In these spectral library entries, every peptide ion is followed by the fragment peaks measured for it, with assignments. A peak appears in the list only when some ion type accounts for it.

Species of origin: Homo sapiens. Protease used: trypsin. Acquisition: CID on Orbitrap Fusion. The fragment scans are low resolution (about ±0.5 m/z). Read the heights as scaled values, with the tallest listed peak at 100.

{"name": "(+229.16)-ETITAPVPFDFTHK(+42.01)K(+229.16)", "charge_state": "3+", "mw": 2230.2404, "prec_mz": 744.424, "peaks": {"376.51": [36, "y1"], "466.50": [13, "y5++"], "546.59": [38, "y2"], "646.22": [100, "y8++"], "674.37": [23, "b4"], "683.37": [28, "y3"], "684.54": [14, "y3 isotope"], "695.69": [15, "y9++"], "727.37": [37, "b5-H2O"], "784.53": [17, "y4"], "830.11": [19, "y12++"], "941.54": [48, "b7"], "942.65": [20, "b7 isotope"]}}
Match confidence: 99%

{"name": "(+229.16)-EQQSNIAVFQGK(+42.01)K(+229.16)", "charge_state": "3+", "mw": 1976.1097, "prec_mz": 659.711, "peaks": {"366.29": [8, "y4++"], "376.26": [40, "y1"], "377.40": [6, "y1 isotope"], "439.97": [28, "y5++"], "465.32": [18, "b6++"], "489.64": [9, "y6++"], "500.98": [78, "b7++"], "546.35": [14, "y2"], "550.49": [100, "b8++"], "585.37": [5, "y3-H2O"], "603.30": [61, "y3"], "604.36": [18, "y3 isotope"], "624.08": [30, "b9++"], "638.70": [19, "y9++"], "716.72": [32, "b11++"], "731.44": [21, "y4"], "732.47": [7, "y4 isotope"], "801.72": [32, "b12++"], "878.49": [20, "y5"], "879.53": [11, "y5 isotope"], "929.60": [7, "b6"], "977.58": [5, "y6"], "1000.65": [17, "b7"], "1099.69": [18, "b8"], "1100.78": [12, "b8 isotope"]}}
Match confidence: 99%

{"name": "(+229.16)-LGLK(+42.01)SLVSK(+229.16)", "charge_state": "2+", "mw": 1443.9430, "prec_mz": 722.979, "peaks": {"343.33": [35, "b1"], "376.48": [69, "y1"], "400.34": [29, "b2"], "463.35": [86, "y2"], "485.33": [21, "a3"], "513.51": [48, "b3"], "562.49": [63, "y3"], "655.59": [20, "a4"], "675.66": [58, "y4"], "714.02": [90, "precursor-H2O++"], "762.60": [100, "y5"], "770.44": [43, "b5"], "883.59": [47, "b6"], "932.62": [59, "y6"], "982.81": [70, "b7"], "1069.63": [23, "b8"], "1102.79": [87, "y8"]}}
Match confidence: 85%
Other possibilities: (+229.16)-LGIK(+42.01)SLVSK(+229.16) (15%)